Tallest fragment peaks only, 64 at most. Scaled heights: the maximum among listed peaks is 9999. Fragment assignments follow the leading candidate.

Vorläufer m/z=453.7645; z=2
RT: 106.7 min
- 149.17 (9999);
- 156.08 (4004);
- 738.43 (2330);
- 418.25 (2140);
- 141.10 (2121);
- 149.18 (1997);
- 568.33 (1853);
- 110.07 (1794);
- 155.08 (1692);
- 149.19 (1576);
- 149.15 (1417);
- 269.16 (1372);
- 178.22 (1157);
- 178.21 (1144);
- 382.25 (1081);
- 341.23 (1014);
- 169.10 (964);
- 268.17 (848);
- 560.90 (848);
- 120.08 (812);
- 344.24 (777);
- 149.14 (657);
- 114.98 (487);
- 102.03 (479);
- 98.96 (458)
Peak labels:
* 156.08 = y(1) +H
* 269.16 = y(2) +L
* 382.25 = y(3) +L
* 568.33 = y(4) +W
* 738.43 = y(6) +GI
* 418.25 = y(7) 2+ +P
* 169.10 = b(2) +AP
* 141.10 = a(2)
* 155.08 = internal PG
* 268.17 = internal PGI
* 110.07 = imm H
Call: APGIWLLH, 0.99
Modifications: none
Elemental formula: C45H67N11O9
Intensity explained: 47%
Backbone bonds with an ion: 6 of 7
Neutral mass: 905.514 Da
Specificity: one end was not made by the enzyme
Stretches of unproven order: G3-I4

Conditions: Sample source (organism): Macaca mulatta. Sample conditions: material: depleted plasma; health: cortical injury of primary motor cortex; time: 14 days after injury (before second infusion). Digested with trypsin. MS instrument: Orbitrap Fusion Lumos | fragmentation: HCD.